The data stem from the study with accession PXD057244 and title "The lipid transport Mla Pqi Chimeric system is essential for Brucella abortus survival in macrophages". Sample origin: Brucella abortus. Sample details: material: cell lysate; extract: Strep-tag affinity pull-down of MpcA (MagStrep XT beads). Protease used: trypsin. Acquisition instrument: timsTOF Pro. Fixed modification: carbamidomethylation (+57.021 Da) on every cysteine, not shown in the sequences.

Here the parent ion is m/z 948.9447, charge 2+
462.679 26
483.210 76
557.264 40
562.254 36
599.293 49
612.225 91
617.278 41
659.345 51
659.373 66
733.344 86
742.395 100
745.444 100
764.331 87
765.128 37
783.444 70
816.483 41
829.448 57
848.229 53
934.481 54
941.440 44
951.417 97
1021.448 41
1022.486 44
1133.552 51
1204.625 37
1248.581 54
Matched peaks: b(7) = 764.33, y(9) = 934.48, y(6) = 659.35, y(11) = 1133.55, y(12) = 1204.63, b(5) = 562.25
Likeliest peptide: MTLDTMAAQGFAPTSQAR
Posterior probability: 0.90
Chemical formula: C79H129N23O27S2 | Organism: Brucella abortus | Residues the ladder does not order: M1-T5, A8-Q9, G10-A12, P13-R18